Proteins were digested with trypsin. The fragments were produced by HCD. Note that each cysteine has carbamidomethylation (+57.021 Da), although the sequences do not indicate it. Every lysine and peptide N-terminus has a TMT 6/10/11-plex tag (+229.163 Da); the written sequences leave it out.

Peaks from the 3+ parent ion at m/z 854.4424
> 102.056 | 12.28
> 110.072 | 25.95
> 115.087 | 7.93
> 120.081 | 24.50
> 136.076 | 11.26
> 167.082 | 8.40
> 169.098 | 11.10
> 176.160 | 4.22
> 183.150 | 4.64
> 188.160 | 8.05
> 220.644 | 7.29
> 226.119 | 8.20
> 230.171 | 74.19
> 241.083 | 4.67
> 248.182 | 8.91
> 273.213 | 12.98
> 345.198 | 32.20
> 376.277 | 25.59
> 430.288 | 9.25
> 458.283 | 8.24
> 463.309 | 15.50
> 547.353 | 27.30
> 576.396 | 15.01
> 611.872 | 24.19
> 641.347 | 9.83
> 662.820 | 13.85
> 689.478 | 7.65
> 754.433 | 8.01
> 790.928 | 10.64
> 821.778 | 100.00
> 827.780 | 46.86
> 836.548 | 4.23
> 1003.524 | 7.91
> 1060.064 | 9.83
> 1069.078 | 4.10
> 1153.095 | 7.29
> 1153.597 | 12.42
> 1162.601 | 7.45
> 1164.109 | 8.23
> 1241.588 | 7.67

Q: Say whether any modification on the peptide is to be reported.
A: Yes, modified as follows: phosphorylation on S3.

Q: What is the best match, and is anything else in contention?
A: DIS[Phospho]NLEENDETRFILSK (very high, 99%)

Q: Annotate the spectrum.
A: 102.056 is Imm-E | 120.081 is Imm-F | 230.171 is tag ion | 345.198 is b1 | 376.277 is y1 | 430.288 is a2 | 458.283 is b2 | 463.309 is y2 | 547.353 is y7^2 | 576.396 is y3 | 611.872 is y8^2 | 641.347 is b4-H3PO4 | 689.478 is y4 | 754.433 is b5-H3PO4 | 790.928 is y11^2 | 821.778 is precursor-H3PO4^3 | 836.548 is y5 | 1003.524 is y15-H3PO4^2 | 1060.064 is y16-H3PO4^2 | 1241.588 is b9-H3PO4

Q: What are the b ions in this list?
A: b1 and b2.

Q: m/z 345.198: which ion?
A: The peak at m/z 345.198 is assigned to b1, which represents the first residue (D), charge 1+.

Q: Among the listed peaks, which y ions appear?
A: y1, y2, y3, y4, y5, y7, y8 and y11.

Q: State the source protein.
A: Sodium-dependent neutral amino acid transporter SLC6A17 (Slc6a17, Q8BJI1), residues 663 to 679.